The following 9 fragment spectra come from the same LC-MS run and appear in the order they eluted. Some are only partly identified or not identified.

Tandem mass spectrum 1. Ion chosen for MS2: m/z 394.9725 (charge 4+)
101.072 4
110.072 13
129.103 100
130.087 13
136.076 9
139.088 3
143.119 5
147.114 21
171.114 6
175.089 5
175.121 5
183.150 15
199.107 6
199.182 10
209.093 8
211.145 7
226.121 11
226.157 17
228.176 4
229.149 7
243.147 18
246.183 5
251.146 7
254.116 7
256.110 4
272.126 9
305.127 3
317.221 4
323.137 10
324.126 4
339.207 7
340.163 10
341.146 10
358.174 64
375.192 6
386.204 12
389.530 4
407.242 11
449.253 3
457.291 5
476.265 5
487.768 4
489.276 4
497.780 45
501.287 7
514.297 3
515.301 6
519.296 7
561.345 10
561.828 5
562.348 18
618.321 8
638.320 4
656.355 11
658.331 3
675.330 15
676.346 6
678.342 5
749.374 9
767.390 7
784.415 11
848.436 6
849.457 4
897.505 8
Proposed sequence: NKDPKPLQHW(ox)AVK 75% / another sequence or form 25%
Assigned peaks:
ion	m/z
Q immonium	101.072
H immonium	110.072
y1-H2O	129.103
y1-NH3	130.087
internal AV-CO	143.119
y1	147.114
internal AV	171.114
internal PL-CO	183.150
internal PL	211.145
b2-NH3	226.121
internal PK	226.157
b2	243.147
y2	246.183
y3	317.221
internal PLQ	339.207
b3-H2O	340.163
b3-NH3	341.146
b3	358.174
y10(3+)	407.242
y7(2+)	449.253
internal PLQH	476.265
y8(2+)	497.780
y4-H2O	501.287
y4	519.296
y9(2+)	561.828
y5	656.355
internal PLQHW(ox)	678.342
internal PLQHW(ox)A	749.374
y6-NH3	767.390
y6	784.415
y7	897.505

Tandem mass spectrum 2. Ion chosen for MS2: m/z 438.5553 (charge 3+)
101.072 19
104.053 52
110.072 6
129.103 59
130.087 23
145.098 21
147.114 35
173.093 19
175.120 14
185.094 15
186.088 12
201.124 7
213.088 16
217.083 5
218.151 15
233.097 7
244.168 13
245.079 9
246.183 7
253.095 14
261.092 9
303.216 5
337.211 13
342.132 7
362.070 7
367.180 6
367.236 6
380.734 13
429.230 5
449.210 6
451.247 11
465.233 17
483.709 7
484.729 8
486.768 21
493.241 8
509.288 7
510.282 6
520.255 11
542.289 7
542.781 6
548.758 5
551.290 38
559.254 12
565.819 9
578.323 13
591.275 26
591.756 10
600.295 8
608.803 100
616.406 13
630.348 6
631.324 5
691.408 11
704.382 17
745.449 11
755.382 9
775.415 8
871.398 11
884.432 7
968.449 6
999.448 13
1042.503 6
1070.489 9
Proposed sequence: PDEAGAREAAQAK 99%
Assigned peaks:
ion	m/z
Q immonium	101.072
y1-H2O	129.103
y1-NH3	130.087
y1	147.114
a2	185.094
y2-NH3	201.124
b2	213.088
y2	218.151
b3	342.132
b9(2+)	449.210
y9(2+)	451.247
b10(2+)	484.729
y10(2+)	486.768
y11-H2O(2+)	542.289
y11-NH3(2+)	542.781
b11(2+)	548.758
y11(2+)	551.290
y12(2+)	608.803
b10	968.449

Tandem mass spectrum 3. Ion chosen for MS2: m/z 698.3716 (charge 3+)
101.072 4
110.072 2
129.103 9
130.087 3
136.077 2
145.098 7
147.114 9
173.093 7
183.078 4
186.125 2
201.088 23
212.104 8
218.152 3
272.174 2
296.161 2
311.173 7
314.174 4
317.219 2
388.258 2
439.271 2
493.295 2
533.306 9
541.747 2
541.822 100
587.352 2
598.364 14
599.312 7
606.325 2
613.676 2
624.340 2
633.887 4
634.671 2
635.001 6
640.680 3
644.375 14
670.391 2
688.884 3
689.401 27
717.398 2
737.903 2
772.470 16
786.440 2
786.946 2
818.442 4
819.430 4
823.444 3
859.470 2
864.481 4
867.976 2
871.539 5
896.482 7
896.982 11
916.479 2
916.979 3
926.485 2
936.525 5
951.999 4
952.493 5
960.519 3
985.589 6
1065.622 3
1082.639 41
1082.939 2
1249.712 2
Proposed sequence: TAQGVMAM(ox)RTDEGKVVAIAK as its M+1 isotope 75% / TAQGVM(ox)AMRTDEGKVVAIAK as its M+1 isotope 10%
These differ only in where the modification sits.
Assigned peaks (best match):
ion	m/z
Q immonium	101.072
y1-H2O	129.103
y1-NH3	130.087
a2	145.098
y1	147.114
b2	173.093
y2	218.152
y18(3+)	640.680
y13(2+)	717.398
y15-CH4SO(2+)	786.440
y15-CH4SO(2+) isotope	786.946
y15(2+)	818.442
y16-NH3(2+)	859.470
y17-CH4SO(2+)	864.481
y16(2+)	867.976
y17(2+)	896.482
y17(2+) isotope	896.982
y18-NH3(2+)	951.999
y18-NH3(2+) isotope	952.493
y18(2+)	960.519

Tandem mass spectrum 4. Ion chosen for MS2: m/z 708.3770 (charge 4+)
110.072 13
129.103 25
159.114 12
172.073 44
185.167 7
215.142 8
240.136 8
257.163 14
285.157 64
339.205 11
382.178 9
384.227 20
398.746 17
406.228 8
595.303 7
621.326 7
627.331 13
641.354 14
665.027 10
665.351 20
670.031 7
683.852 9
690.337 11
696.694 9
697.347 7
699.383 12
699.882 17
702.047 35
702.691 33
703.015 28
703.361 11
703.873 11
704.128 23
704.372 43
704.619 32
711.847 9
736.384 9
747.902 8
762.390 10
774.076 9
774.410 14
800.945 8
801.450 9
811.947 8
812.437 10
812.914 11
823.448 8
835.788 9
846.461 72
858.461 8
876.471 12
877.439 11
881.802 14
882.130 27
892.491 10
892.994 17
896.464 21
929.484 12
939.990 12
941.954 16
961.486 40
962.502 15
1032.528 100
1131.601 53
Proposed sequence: SVTADRVFTHDGYVLEKDGRPIPTR as its M+1 isotope 60% / another sequence or form 40%
Assigned peaks:
ion	m/z
H immonium	110.072
a2	159.114
y7(2+)	398.746
parent-NH3(4+)	703.873
parent-NH3(4+) isotope	704.128
y14(2+)	800.945
y14(2+) isotope	801.450
y15(2+)	858.461
b8	876.471
y23(3+)	881.802
y23(3+) isotope	882.130

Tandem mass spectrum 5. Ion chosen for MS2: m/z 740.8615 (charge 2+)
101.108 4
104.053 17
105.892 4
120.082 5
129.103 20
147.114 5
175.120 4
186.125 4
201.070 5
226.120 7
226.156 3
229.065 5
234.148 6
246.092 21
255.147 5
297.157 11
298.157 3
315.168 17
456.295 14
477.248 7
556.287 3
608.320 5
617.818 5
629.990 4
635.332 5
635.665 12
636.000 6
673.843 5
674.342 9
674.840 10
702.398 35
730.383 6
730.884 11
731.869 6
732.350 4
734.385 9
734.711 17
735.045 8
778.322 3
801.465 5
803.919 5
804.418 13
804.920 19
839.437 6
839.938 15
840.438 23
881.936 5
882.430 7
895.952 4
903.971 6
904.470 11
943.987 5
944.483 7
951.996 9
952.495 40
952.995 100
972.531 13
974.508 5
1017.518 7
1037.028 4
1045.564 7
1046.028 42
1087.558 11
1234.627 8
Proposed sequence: MNFDGNVPKGWSK as its M+1 isotope 99%
Assigned peaks:
ion	m/z
K immonium	101.108
M immonium	104.053
F immonium	120.082
y1-H2O	129.103
y1	147.114
b2-NH3	229.065
y2	234.148
b2	246.092
y4	477.248
internal PKGWS	556.287
y11(2+)	617.818
y12(2+)	674.840
y6	702.398
b7	778.322
y7	801.465
y9	972.531
y10	1087.558
y11	1234.627

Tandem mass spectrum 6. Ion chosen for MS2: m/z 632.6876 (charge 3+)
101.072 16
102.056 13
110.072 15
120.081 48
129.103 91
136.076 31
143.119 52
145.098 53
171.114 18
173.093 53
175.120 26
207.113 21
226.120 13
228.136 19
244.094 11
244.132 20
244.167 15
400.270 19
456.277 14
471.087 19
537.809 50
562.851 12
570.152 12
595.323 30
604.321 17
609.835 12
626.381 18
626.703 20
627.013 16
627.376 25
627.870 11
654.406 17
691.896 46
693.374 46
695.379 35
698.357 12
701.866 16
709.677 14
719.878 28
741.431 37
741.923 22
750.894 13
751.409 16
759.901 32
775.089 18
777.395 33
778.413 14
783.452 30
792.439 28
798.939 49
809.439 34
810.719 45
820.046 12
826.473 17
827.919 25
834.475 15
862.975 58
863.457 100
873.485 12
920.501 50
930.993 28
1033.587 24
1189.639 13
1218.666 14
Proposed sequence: GLGADVEELPDGLRIRGK as its M+1 isotope 90%
Assigned peaks:
ion	m/z
E immonium	102.056
y1-H2O	129.103
a2	143.119
b2	171.114
b3	228.136
internal GAD	244.094
y7(2+)	400.270
y10(2+)	562.851
y11(2+)	627.376
y12(2+)	691.896
y13(2+)	741.431
b15-NH3(2+)	759.901
y14(2+)	798.939
y16(2+)	862.975

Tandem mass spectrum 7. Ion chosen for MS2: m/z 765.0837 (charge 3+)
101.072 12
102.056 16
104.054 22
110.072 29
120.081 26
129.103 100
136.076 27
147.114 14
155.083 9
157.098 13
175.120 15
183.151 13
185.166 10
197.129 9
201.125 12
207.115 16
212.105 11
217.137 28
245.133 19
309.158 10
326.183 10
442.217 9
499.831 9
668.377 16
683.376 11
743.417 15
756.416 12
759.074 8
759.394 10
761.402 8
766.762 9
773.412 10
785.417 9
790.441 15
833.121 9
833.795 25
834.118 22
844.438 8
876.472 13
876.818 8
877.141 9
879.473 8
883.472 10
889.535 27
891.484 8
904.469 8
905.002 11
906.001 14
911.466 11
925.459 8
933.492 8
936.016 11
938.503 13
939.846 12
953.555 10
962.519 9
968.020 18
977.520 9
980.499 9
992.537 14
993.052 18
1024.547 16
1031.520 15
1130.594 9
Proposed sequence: MIIIGERINGM(ox)FKDIGEALR as its M+1 isotope 80% / another sequence or form 20%
Assigned peaks:
ion	m/z
E immonium	102.056
M immonium	104.054
F immonium	120.081
y1	175.120
a2	217.137
b2	245.133
y18(3+)	683.376
parent-CH4SO(3+)	743.417
parent-NH3(3+)	759.074
y7	773.412
y16-CH4SO(2+)	879.473
y16(2+)	911.466
y17-CH4SO(2+)	936.016
y17(2+)	968.020
y18(2+)	1024.547

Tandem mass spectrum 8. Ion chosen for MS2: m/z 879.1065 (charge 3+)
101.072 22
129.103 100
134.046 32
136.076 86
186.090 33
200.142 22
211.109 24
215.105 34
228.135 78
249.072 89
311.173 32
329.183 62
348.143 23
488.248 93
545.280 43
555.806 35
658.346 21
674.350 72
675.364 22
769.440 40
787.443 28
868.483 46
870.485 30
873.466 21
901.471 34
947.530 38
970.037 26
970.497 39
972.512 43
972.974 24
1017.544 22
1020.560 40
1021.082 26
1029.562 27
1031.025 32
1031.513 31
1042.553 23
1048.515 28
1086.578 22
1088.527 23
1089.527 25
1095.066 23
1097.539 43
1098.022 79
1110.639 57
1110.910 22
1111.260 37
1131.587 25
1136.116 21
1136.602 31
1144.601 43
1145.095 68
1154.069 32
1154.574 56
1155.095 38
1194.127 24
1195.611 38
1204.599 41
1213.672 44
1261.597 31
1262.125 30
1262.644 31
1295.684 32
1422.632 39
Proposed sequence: INTLTDQVSKLGVWDRW(diox)GSVVDD 45% / INTLTDQVSKLGVW(diox)DRWGSVVDD 40% / another sequence or form 15%
These differ only in where the modification sits.
Assigned peaks (best match):
ion	m/z
Q immonium	101.072
y1	134.046
a2	200.142
b2-NH3	211.109
b2	228.135
y2	249.072
b3-H2O	311.173
b3	329.183
y3	348.143
b6	658.346
b14-H2O(2+)	769.440
b9	972.512
b18-H2O(2+)	1042.553
y19-H2O(2+)	1088.527
b19(2+)	1095.066
y19(2+)	1097.539
b20(2+)	1144.601
b20(2+) isotope	1145.095
y20(2+)	1154.069
y20(2+) isotope	1154.574
b21(2+)	1194.127
y21-H2O(2+)	1195.611
y21(2+)	1204.599
b11	1213.672
y22(2+)	1261.597
y12	1422.632

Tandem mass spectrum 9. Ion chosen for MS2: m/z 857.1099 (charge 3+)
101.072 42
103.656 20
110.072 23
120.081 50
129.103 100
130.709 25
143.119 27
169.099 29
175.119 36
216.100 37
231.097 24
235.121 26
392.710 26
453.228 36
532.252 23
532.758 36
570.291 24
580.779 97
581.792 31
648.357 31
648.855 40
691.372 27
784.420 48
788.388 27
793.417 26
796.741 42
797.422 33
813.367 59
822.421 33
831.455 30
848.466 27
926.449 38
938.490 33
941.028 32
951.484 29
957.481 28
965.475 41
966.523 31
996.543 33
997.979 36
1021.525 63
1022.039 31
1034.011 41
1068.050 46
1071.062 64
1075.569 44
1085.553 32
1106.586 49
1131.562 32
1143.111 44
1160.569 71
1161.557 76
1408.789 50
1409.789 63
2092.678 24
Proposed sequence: unknown

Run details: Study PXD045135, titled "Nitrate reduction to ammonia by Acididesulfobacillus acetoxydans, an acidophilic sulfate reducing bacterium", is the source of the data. Sample: Acididesulfobacillus acetoxydans. Conditions of this sample: strain: DSM 29876; material: cells; medium: anoxic basal medium with glycerol and yeast extract; time: mid-exponential phase; treatment: sulfate as electron acceptor (20 mM sulfate). Cleavage enzyme: trypsin. The instrument was Orbitrap Exploris 480, and the fragmentation method was HCD.